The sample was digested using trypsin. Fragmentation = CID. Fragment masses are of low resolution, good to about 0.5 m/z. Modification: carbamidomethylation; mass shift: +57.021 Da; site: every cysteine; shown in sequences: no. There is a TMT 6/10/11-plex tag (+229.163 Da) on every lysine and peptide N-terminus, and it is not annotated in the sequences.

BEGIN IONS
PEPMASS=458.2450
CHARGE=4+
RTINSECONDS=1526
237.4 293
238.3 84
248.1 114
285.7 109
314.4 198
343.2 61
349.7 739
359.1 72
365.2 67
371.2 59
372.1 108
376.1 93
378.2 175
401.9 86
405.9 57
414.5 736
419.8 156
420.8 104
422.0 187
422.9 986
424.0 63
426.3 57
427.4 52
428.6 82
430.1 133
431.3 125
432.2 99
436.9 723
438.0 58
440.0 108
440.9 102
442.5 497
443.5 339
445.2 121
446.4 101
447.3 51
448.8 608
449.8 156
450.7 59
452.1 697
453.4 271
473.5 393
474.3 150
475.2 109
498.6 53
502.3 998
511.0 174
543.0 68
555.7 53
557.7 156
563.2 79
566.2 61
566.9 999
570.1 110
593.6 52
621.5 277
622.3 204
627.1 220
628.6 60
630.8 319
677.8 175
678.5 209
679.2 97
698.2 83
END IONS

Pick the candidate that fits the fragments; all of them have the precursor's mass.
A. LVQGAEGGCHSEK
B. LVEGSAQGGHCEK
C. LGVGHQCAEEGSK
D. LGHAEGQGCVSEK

A. Count the b and y ions that match: 15 for A, 8 for B, 2 for C and 4 for D.

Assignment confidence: very strong
Peak labels:
- 343.2: b1
- 365.2: y4(2+)
- 376.1: y1
- 414.5: b6(2+)
- 442.5: b2 or b7(2+)
- 502.3: y7(2+)
- 566.9: y8(2+)
- 630.8: y10(2+)